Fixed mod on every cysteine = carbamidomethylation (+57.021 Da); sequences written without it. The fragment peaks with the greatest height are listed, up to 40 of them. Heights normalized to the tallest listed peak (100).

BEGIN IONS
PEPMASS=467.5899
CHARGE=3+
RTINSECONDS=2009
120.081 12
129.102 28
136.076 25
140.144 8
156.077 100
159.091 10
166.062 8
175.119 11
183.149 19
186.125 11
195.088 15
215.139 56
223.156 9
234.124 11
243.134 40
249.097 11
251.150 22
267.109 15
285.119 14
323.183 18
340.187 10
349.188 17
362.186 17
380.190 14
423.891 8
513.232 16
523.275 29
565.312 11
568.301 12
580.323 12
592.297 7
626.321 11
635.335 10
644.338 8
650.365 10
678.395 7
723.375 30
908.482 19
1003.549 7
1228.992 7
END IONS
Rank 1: IELHGKPIEVEH
Reliability: 0.99
Mass error: +1.4 ppm
Bond coverage: 9 of 11
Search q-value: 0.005
Protein match: Insulin-like growth factor 2 mRNA-binding protein 3 (IGF2BP3, O00425)
Taxon: Homo sapiens
Residues whose order the peaks leave open: G5-K6, E9-V10
Explained peaks:
156.077 → y1
285.119 → y2
513.232 → y4
626.321 → y5
723.375 → y6
362.186 → y6++
908.482 → y8
523.275 → y9++
349.188 → y9+++
644.338 → y11++
243.134 → b2
678.395 → b6
267.109 → y2-H2O
635.335 → y11-H2O++
215.139 → a2
186.125 → internal GK
195.088 → internal HG
223.156 → internal LH-CO
251.150 → internal LH
323.183 → internal HGK
340.187 → internal PIE
568.301 → internal PIEVE

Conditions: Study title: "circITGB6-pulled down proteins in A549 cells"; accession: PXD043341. Sampled organism(s): Homo sapiens. Recorded for this sample: strain: A549; material: cell lysate pull-down eluate. The peptides result from digestion with trypsin. The instrument in this experiment was Q Exactive; ions were fragmented by HCD.